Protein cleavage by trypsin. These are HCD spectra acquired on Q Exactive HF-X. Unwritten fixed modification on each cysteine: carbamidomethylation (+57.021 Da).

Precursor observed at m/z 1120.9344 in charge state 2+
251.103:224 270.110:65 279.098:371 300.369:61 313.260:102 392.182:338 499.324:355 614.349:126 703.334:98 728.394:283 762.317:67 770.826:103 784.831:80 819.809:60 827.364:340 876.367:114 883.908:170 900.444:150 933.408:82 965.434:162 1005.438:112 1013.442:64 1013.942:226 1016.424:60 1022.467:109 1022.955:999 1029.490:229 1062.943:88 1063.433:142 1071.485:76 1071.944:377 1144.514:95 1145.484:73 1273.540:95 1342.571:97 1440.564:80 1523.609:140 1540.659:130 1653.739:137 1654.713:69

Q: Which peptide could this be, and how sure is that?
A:
- DYLLS(ph)ES(ph)EDEGDNDGER(+6)K(+4) - 99%

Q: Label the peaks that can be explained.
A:
1071.944	parent-H3PO4 2+
279.098	b2
499.324	y4
392.182	b3
728.394	y6
1029.490	y9
251.103	a2
900.444	y8
614.349	y5
313.260	y2
703.334	b6-H3PO4
1342.571	y12-H3PO4
1144.514	y10
1440.564	y12
819.809	y14-H3PO4 2+

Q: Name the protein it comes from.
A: U3 small nucleolar RNA-associated protein 14 homolog A (UTP14A, Q9BVJ6), residues 25 to 42.

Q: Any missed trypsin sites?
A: None present.

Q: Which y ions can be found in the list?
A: y2, y4, y5, y6, y8, y9, y10 and y12.